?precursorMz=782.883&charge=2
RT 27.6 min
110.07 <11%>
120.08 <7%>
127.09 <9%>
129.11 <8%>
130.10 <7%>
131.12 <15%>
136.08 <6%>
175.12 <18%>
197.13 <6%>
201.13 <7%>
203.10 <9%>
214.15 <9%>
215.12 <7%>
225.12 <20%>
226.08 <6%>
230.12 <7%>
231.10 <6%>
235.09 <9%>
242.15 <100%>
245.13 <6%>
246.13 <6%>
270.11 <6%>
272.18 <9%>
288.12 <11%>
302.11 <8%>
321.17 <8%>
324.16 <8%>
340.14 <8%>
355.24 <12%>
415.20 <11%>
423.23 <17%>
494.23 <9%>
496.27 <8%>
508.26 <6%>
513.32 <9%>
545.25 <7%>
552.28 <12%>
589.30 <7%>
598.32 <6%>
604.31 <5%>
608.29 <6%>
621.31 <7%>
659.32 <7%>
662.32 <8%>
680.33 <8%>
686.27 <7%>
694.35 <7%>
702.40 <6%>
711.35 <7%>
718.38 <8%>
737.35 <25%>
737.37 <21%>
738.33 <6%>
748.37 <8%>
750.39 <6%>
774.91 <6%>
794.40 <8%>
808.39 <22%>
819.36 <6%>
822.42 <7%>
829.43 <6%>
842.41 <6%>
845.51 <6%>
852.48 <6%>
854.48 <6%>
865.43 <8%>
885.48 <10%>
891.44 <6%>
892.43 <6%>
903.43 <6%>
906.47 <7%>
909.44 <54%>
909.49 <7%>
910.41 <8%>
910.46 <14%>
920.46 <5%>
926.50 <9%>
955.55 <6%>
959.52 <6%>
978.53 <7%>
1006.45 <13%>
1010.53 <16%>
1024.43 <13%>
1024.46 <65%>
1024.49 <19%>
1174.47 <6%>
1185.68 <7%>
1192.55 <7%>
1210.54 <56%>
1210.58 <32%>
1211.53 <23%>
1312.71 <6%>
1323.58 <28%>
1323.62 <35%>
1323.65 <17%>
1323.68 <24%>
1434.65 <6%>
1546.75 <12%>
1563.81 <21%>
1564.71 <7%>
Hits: {"LQIWDTAGQETFR": "very likely"}
Modified residues: none | Molecular formula: C70H105N19O22 | Calculated mass: 1563.7682 Da | Explained intensity: 42% | Stretches of unproven order: L1-Q2, T11-F12
Fragment assignments:
* 175.12 = y1
* 423.23 = y3
* 552.28 = y4
* 680.33 = y5
* 737.37 = y6
* 808.39 = y7
* 909.44 = y8
* 1024.46 = y9
* 1210.54 = y10
* 1323.62 = y11
* 662.32 = y11^2+
* 242.15 = b2
* 355.24 = b3
* 891.44 = y8-18
* 892.43 = y8-17
* 1006.45 = y9-18
* 1192.55 = y10-18
* 1434.65 = y12-17
* 225.12 = b2-17
* 214.15 = a2
* 231.10 = internal-ET
* 302.11 = internal-WD
* 120.08 = immonium F

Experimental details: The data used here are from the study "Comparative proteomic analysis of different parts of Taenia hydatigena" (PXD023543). Source species: Taenia hydatigena. Proteolysis was carried out with trypsin. Data were collected on TripleTOF 5600.